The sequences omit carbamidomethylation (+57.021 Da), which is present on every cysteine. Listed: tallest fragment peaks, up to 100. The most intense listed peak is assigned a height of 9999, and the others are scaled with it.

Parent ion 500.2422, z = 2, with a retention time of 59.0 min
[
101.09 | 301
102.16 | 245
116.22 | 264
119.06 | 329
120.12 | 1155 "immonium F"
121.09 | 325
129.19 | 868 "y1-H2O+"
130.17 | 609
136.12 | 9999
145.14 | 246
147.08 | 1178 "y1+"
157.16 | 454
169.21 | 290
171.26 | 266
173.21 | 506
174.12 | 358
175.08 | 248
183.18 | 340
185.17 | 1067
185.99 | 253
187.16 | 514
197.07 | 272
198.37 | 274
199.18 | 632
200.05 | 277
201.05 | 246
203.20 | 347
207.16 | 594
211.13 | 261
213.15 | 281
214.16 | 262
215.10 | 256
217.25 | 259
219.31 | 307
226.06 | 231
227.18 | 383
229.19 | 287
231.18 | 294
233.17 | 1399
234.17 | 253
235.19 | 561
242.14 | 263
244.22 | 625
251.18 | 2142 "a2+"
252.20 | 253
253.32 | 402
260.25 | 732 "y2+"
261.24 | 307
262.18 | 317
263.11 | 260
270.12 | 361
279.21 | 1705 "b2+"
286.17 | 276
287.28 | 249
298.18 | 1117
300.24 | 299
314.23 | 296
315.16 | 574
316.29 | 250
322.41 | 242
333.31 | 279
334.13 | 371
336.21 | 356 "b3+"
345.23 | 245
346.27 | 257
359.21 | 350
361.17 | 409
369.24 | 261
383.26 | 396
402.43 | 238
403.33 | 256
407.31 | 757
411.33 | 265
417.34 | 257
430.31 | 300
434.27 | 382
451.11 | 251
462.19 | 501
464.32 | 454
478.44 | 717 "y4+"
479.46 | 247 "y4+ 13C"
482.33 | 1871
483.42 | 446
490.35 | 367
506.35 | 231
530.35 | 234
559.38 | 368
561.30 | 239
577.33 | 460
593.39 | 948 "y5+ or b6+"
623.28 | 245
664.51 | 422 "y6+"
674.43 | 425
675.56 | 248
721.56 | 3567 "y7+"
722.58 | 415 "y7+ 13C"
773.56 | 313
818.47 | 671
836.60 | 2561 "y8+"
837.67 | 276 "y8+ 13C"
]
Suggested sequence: YDGADAFLK (0.99)
PTMs: none; Elemental formula: C46H66N10O15; Calculated monoisotopic mass: 998.4709 Da; Precursor mass error: -1.1 ppm; Matched intensity: 29%; Organism: Deinococcus radiodurans; Order not fixed by the main ion series: A4-D5, A6-F7

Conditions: Protease used: trypsin. Fragmentation | HCD. Fragment masses are of low resolution, good to about 0.5 m/z.